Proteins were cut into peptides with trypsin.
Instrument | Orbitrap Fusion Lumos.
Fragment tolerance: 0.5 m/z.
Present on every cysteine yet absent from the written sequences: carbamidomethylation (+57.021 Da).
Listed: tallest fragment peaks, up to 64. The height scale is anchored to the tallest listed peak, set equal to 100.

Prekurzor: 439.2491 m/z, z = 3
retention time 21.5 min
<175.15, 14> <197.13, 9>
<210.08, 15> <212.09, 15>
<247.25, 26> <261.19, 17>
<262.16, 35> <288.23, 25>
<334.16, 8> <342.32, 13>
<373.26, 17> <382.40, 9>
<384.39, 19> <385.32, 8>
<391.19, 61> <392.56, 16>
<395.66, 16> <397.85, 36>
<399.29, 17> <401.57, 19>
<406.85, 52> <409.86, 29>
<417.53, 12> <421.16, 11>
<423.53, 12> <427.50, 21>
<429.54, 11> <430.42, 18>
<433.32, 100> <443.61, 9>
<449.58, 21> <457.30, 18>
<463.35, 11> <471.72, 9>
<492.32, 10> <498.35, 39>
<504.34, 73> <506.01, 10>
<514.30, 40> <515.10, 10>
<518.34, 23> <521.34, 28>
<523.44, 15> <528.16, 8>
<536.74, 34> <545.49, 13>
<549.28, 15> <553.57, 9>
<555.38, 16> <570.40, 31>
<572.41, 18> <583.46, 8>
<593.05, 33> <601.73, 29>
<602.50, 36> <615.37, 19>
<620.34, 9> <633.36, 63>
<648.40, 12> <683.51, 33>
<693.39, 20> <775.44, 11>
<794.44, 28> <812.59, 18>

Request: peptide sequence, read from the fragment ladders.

The precursor has m/z 439.2491 and charge 3+, which gives a neutral mass of 1314.725 Da.

y ions read from the C-terminal end; the starting point is water plus a proton (19.018):
y1 175.15: +156.13 = R
y2 262.16: +87.01 = S
y3 391.19: +129.03 = E
y4 504.34: +113.15 = L/I
y5 633.36: +129.02 = E
Beyond the last y ion, up to the whole peptide (MH+): 682.37 = an unassigned stretch

Take a proton (1.007) as the start and read the b series from the N-terminus:
b? 498.35: +497.34 = an unassigned stretch
b? 555.38: +57.03 = G
b? 683.51: +128.13 = K/Q
b? 812.59: +129.08 = E

Sequence with mass gaps: (497.34 Da)G(K/Q)ELESR. L = Leu or Ile.

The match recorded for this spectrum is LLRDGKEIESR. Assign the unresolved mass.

497.34 Da is LLRD, whose residues add up to 497.296.
The peptide's calculated mass is 1314.726 Da.

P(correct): 99%
Assignments: 175.15 = y1, 262.16 = y2, 391.19 = y3, 504.34 = y4, 633.36 = y5, 409.86 = y7^2+, 545.49 = y9^2+, 498.35 = b4, 555.38 = b5, 683.51 = b6, 342.32 = b6^2+, 812.59 = b7, 406.85 = b7^2+, 463.35 = b8^2+, 373.26 = y3-H2O, 794.44 = b7-H2O, 397.85 = b7-H2O^2+, 433.32 = precursor-H2O^3+